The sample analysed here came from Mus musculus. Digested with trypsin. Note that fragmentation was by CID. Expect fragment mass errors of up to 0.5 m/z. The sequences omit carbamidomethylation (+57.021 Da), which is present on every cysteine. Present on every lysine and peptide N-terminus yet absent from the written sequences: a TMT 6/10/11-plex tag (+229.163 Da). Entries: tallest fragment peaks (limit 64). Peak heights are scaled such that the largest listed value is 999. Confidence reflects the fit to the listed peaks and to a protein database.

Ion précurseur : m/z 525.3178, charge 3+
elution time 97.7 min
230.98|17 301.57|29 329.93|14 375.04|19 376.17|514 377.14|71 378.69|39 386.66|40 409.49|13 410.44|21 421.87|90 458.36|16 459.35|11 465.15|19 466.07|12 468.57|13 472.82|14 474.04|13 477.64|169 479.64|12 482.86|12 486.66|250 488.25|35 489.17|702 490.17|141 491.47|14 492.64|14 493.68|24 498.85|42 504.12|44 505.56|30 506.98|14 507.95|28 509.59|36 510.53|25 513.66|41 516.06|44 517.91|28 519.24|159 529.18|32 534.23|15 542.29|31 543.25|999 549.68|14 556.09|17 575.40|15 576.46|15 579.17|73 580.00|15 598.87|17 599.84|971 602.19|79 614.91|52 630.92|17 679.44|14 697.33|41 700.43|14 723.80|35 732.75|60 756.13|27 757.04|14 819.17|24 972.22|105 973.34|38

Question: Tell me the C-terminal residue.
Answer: It is lysine (K).

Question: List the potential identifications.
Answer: VLGPCSEILK
Probability: 0.99

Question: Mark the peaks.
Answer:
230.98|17[n/a] 301.57|29[y3++] 329.93|14[n/a] 375.04|19[n/a] 376.17|514[y1] 377.14|71[y1 M+1] 378.69|39[b5++] 386.66|40[n/a] 409.49|13[n/a] 410.44|21[n/a] 421.87|90[b6++] 458.36|16[n/a] 459.35|11[n/a] 465.15|19[n/a] 466.07|12[n/a] 468.57|13[n/a] 472.82|14[n/a] 474.04|13[n/a] 477.64|169[b7-H2O++] 479.64|12[n/a] 482.86|12[n/a] 486.66|250[b7++] 488.25|35[n/a] 489.17|702[y2] 490.17|141[y2 M+1] 491.47|14[n/a] 492.64|14[n/a] 493.68|24[n/a] 498.85|42[n/a] 504.12|44[n/a] 505.56|30[n/a] 506.98|14[n/a] 507.95|28[n/a] 509.59|36[n/a] 510.53|25[n/a] 513.66|41[n/a] 516.06|44[n/a] 517.91|28[n/a] 519.24|159[precursor-H2O+++] 529.18|32[n/a] 534.23|15[n/a] 542.29|31[n/a] 543.25|999[b8++] 549.68|14[n/a] 556.09|17[n/a] 575.40|15[n/a] 576.46|15[n/a] 579.17|73[n/a] 580.00|15[n/a] 598.87|17[n/a] 599.84|971[b9++] 602.19|79[y3] 614.91|52[n/a] 630.92|17[n/a] 679.44|14[n/a] 697.33|41[n/a] 700.43|14[n/a] 723.80|35[n/a] 732.75|60[n/a] 756.13|27[b5] 757.04|14[b5 M+1] 819.17|24[n/a] 972.22|105[b7] 973.34|38[b7 M+1]

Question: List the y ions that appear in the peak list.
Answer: y1, y2 and y3.